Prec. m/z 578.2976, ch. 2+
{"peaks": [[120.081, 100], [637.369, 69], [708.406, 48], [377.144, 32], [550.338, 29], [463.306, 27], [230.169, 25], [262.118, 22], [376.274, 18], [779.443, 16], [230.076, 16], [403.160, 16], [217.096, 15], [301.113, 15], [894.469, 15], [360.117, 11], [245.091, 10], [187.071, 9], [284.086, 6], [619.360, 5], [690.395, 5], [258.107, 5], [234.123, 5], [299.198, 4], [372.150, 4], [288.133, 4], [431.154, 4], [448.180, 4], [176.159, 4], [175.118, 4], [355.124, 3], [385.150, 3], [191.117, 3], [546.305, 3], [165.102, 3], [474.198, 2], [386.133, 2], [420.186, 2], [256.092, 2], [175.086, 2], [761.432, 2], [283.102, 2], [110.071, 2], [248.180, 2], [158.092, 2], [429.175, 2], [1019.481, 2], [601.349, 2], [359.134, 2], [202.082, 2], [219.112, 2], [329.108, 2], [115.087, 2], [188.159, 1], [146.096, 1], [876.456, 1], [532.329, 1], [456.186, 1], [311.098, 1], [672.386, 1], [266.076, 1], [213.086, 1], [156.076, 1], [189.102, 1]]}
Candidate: FNDAASSSK[TMT6plex] (confidence 99%)
PTMs: a TMT 6/10/11-plex tag on K9
Elemental formula: C46[13C]4H79N12[15N]O18
Calculated mass: 1154.5771 Da
Error: +3.1 ppm
Intensity explained: 83%
Backbone bonds with an ion: 7 of 8
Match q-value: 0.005
Protein match: Uncharacterized protein (NEMVEDRAFT_v1g207295, A7S5X4)
Position in protein: 843-851
Taxon: Nematostella vectensis
Identified fragments:
y1+ 376.274
y2+ 463.306
y3+ 550.338
y4+ 637.369
y5+ 708.406
y6+ 779.443
y7+ 894.469
b2+ 262.118
b3+ 377.144
b4+ 448.180
y3-H2O+ 532.329
y4-H2O+ 619.360
y5-H2O+ 690.395
y6-H2O+ 761.432
y7-H2O+ 876.456
b2-NH3+ 245.091
b3-H2O+ 359.134
b3-NH3+ 360.117
b4-NH3+ 431.154
a2+ 234.123
a4+ 420.186
int. DA 187.071
int. ND-CO 202.082
int. ND 230.076
int. DAA 258.107
int. NDA 301.113
int. NDAA 372.150
immonium F 120.081
tag ion 230.169

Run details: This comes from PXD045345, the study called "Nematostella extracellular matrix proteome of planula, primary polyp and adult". Sample: Nematostella vectensis. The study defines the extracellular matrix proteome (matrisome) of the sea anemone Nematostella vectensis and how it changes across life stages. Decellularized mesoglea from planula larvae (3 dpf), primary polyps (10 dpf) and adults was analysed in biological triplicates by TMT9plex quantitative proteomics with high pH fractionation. The enzyme used for digestion was trypsin. Source instrument: Q Exactive.